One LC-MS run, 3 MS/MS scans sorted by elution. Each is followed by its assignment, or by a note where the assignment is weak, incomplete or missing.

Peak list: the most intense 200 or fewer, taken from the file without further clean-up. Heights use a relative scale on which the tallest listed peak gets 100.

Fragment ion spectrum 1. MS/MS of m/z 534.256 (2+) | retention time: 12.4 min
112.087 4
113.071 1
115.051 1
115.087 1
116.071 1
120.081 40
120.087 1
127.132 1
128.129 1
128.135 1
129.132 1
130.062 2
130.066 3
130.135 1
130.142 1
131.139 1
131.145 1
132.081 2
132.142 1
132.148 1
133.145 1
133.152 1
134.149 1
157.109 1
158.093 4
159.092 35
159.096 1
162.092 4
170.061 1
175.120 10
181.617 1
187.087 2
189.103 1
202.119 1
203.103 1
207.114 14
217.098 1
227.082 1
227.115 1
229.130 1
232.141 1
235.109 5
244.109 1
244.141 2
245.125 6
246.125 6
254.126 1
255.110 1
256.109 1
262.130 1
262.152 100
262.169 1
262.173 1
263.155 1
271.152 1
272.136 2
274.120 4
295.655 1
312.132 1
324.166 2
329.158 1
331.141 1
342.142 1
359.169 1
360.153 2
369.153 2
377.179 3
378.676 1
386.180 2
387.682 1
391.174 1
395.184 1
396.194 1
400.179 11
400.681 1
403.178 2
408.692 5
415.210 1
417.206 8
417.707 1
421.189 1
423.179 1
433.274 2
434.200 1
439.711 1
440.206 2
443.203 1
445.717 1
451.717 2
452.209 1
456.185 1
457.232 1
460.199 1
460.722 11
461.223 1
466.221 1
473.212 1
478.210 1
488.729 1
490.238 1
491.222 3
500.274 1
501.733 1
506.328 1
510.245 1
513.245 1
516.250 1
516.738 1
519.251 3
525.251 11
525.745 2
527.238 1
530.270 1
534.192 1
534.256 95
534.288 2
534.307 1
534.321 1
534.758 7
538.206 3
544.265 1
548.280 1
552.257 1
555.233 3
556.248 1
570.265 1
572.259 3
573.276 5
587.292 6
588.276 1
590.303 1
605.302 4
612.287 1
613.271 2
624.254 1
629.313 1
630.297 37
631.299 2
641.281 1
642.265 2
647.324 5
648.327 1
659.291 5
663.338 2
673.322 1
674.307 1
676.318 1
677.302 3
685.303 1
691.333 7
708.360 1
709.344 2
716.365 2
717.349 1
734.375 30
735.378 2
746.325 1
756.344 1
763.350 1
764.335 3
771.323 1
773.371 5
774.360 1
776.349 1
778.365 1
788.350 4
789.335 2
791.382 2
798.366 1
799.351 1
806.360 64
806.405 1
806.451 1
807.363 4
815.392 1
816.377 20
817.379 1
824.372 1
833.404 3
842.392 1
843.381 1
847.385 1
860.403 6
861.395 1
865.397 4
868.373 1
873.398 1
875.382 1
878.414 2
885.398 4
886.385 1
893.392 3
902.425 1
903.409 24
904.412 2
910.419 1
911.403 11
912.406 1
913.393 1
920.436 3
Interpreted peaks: 175.120 y1 +R, 262.152 y2 +S, 806.360 b6, 893.392 b7 +S, 157.109 y1-H2O, 158.093 y1-NH3, 244.141 y2-H2O, 245.125 y2-NH3, 788.350 b6-H2O, 875.382 b7-H2O, 778.365 a6, 865.397 a7, 525.251 prec-H2O²⁺, 525.745 prec-NH3²⁺, 534.256 prec²⁺, 246.125 internal SW-CO, 256.109 internal SW-H2O, 274.120 internal SW, 112.087 Imm-R-NH3, 159.092 Imm-W, 127.132 reporter ion, 128.129 reporter ion, 128.135 reporter ion, 129.132 reporter ion, 130.135 reporter ion, 130.142 reporter ion, 131.139 reporter ion, 131.145 reporter ion, 132.142 reporter ion, 132.148 reporter ion, 133.145 reporter ion, 133.152 reporter ion, 134.149 reporter ion, 159.096 y1-NH3 iso1, 263.155 y2 iso1, 807.363 b6 iso1
Interpretation: (ac)-MVSWM(ox)ISR
Chance of being right: 80%
Measured neutral mass: 1066.497 Da

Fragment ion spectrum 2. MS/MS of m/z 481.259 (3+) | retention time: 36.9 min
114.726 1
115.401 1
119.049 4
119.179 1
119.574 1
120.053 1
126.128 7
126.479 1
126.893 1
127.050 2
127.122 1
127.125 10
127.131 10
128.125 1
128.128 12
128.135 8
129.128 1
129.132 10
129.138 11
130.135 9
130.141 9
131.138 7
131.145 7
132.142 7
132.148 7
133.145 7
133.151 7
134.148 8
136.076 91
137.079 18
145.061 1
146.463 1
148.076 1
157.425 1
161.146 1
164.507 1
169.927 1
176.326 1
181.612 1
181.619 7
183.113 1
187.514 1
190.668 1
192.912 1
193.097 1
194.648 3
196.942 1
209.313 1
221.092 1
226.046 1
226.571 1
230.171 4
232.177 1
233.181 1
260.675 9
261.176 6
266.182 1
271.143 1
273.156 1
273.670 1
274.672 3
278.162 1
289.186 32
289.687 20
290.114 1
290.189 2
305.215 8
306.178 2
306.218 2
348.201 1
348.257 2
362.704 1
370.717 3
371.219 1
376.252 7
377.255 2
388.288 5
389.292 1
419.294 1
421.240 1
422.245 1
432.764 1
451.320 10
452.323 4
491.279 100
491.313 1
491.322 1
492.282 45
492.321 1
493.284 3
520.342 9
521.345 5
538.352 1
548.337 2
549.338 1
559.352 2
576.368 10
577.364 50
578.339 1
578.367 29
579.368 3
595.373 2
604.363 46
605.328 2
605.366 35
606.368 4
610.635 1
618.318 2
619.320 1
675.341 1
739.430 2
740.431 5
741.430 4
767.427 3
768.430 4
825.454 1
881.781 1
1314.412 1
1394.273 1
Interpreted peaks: 451.320 y1 +K(tmtpro), 618.318 y2 +S(ph), 675.341 y3 +G, 491.279 b2 +(tmtpro)-GE, 604.363 b3 +L, 767.427 b4 +Y, 520.342 y2-H3PO4, 260.675 y2-H3PO4²⁺, 577.364 y3-H3PO4, 289.186 y3-H3PO4²⁺, 740.431 y4-H3PO4, 370.717 y4-H3PO4²⁺, 576.368 a3, 739.430 a4, 193.097 internal YG-CO, 221.092 internal YG, 136.076 Imm-Y, 305.215 cleaved tag, 126.128 reporter ion, 127.122 reporter ion, 127.125 reporter ion, 127.131 reporter ion, 128.125 reporter ion, 128.128 reporter ion, 128.135 reporter ion, 129.128 reporter ion, 129.132 reporter ion, 129.138 reporter ion, 130.135 reporter ion, 130.141 reporter ion, 131.138 reporter ion, 131.145 reporter ion, 132.142 reporter ion, 132.148 reporter ion, 133.145 reporter ion, 133.151 reporter ion, 134.148 reporter ion, 137.079 Imm-Y iso1, 261.176 y2-H3PO4²⁺ iso1, 289.687 y3-H3PO4²⁺ iso1, 290.189 y3-H3PO4²⁺ iso2, 306.218 cleaved tag iso1, 371.219 y4-H3PO4²⁺ iso1, 452.323 y1 iso1, 492.282 b2 iso1, 493.284 b2 iso2, 521.345 y2-H3PO4 iso1, 578.367 y3-H3PO4 iso1, 579.368 y3-H3PO4 iso2, 605.366 b3 iso1, 606.368 b3 iso2, 619.320 y2 iso1, 741.430 y4-H3PO4 iso1
Interpretation: (tmtpro)-GELYGS(ph)K(tmtpro)
Chance of being right: 99%
Bonds covered: 5 of 6
Measured neutral mass: 1440.755 Da

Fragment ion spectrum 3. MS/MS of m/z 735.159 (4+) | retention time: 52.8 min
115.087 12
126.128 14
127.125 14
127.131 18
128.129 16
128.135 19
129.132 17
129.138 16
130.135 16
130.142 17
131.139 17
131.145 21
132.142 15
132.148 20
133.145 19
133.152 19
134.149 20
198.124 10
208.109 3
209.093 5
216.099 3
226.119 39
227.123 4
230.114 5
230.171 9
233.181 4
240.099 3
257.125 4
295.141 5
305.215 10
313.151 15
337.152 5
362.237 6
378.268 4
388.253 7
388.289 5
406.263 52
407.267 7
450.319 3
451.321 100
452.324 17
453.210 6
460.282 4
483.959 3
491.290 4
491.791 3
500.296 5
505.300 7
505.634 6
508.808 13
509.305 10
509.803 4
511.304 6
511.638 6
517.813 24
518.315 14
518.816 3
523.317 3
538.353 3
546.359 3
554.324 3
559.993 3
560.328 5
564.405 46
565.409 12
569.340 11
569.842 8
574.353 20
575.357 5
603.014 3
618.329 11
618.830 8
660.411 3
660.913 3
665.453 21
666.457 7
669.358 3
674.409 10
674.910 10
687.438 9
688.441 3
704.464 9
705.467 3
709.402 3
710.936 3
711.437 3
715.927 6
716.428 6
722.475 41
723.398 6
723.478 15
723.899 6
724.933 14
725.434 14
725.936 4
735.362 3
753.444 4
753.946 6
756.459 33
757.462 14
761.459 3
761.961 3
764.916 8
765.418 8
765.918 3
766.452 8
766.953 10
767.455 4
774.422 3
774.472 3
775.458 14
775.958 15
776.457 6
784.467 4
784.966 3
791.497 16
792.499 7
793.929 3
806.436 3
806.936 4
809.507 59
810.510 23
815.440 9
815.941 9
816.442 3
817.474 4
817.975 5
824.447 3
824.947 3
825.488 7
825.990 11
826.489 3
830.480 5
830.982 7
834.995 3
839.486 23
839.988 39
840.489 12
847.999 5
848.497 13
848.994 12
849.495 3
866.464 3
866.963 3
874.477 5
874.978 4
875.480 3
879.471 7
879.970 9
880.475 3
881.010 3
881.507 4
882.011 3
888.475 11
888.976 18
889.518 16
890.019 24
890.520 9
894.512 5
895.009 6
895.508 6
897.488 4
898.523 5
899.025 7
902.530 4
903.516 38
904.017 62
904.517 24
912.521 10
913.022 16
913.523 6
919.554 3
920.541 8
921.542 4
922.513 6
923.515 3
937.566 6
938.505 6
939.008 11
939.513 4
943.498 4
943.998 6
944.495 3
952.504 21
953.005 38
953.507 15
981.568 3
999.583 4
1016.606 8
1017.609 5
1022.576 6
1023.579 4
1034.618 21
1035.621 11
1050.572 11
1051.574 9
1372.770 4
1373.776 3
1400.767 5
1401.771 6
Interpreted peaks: 451.321 y1 +K(tmtpro), 564.405 y2 +L, 665.453 y3 +T, 722.475 y4 +G, 809.507 y5 +S, 937.566 y6 +Q, 1034.618 y7 +P, 517.813 y7²⁺, 406.263 b1 +(tmtpro)-T, 574.353 b3 +PA, 687.438 b4 +L, 618.329 b8²⁺, 723.398 b10²⁺ +PL, 824.447 b12²⁺ +TT, 888.475 b13²⁺ +Q, 952.504 b14²⁺ +Q, 704.464 y4-H2O, 791.497 y5-H2O, 919.554 y6-H2O, 920.541 y6-NH3, 460.282 y6-H2O²⁺, 1016.606 y7-H2O, 508.808 y7-H2O²⁺, 756.459 b5-H3PO4, 981.568 b7-H3PO4, 569.340 b8-H3PO4²⁺, 674.409 b10-H3PO4²⁺, 724.933 b11-H3PO4²⁺, 764.916 b11-H2O²⁺, 775.458 b12-H3PO4²⁺, 815.440 b12-H2O²⁺, 839.486 b13-H3PO4²⁺, 879.471 b13-H2O²⁺, 903.516 b14-H3PO4²⁺, 943.498 b14-H2O²⁺, 943.998 b14-NH3²⁺, 378.268 a1, 546.359 a3, 198.124 internal PQ-CO, 216.099 internal QS, 226.119 internal PQ, 230.114 internal TQ, 257.125 internal QQ, 295.141 internal PQS-H2O, 313.151 internal PQS, 669.358 internal PLTTQQ, 305.215 cleaved tag, 126.128 reporter ion, 127.125 reporter ion, 127.131 reporter ion, 128.129 reporter ion, 128.135 reporter ion, 129.132 reporter ion, 129.138 reporter ion, 130.135 reporter ion, 130.142 reporter ion, 131.139 reporter ion, 131.145 reporter ion, 132.142 reporter ion, 132.148 reporter ion, 133.145 reporter ion, 133.152 reporter ion, 134.149 reporter ion, 227.123 internal PQ iso1, 407.267 b1 iso1, 452.324 y1 iso1, 509.305 y7-H2O²⁺ iso1, 509.803 y7-H2O²⁺ iso2, 518.315 y7²⁺ iso1, 518.816 y7²⁺ iso2, 565.409 y2 iso1, 569.842 b8-H3PO4²⁺ iso1, 575.357 b3 iso1, 618.830 b8²⁺ iso1, 666.457 y3 iso1, 674.910 b10-H3PO4²⁺ iso1, 688.441 b4 iso1, 705.467 y4-H2O iso1, 723.478 y4 iso1, 723.899 b10²⁺ iso1, 725.434 b11-H3PO4²⁺ iso1, 725.936 b11-H3PO4²⁺ iso2, 757.462 b5-H3PO4 iso1, 765.418 b11-H2O²⁺ iso1, 765.918 b11-H2O²⁺ iso2, 775.958 b12-H3PO4²⁺ iso1, 776.457 b12-H3PO4²⁺ iso2, 792.499 y5-H2O iso1, 810.510 y5 iso1, 815.941 b12-H2O²⁺ iso1, 816.442 b12-H2O²⁺ iso2, 824.947 b12²⁺ iso1, 839.988 b13-H3PO4²⁺ iso1, 840.489 b13-H3PO4²⁺ iso2, 879.970 b13-H2O²⁺ iso1, 880.475 b13-H2O²⁺ iso2, 888.976 b13²⁺ iso1, 904.017 b14-H3PO4²⁺ iso1, 904.517 b14-H3PO4²⁺ iso2, 921.542 y6-NH3 iso1, 944.495 b14-NH3²⁺ iso1, 953.005 b14²⁺ iso1, 953.507 b14²⁺ iso2, 1017.609 y7-H2O iso1, 1035.621 y7 iso1
Interpretation: (tmtpro)-TPALS(ph)PQRPLTTQQPQSGTLK(tmtpro)
Chance of being right: 99%
Bonds covered: 14 of 20
Measured neutral mass: 2936.607 Da

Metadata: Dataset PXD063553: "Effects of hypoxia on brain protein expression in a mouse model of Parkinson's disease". The sample derives from Mus musculus. The study tests whether chronic continuous hypoxia (11% oxygen) prevents neurodegeneration in a mouse Parkinson's disease model made by intrastriatal injection of alpha-synuclein preformed fibrils, with alpha-synuclein monomer as the control. Substantia nigra proteomes and phosphoproteomes from four groups (monomer or fibril injection, each under normoxia or hypoxia) were quantified by TMTpro multiplexing. Substantia nigra lysed in urea/SDS EPPS buffer, reduced, alkylated, SP3 cleanup, Lys-C/trypsin digestion, TMTpro labelling and pooling; Fe-NTA phosphopeptide enrichment, flow-through for total proteome with basic reversed-phase fractionation; Orbitrap Fusion Lumos/Eclipse LC-MS/MS. Recorded for this sample: strain: C57BL/6J; material: substantia nigra; extract: phosphopeptide enrichment (Fe-NTA); method: TMTpro multiplex, Orbitrap LC-MS/MS; mixed conditions: alpha-synuclein monomer or preformed fibril injection, normoxia (21% oxygen) or hypoxia (11% oxygen). Proteins were cut into peptides with trypsin. MS2 fragmentation method: HCD.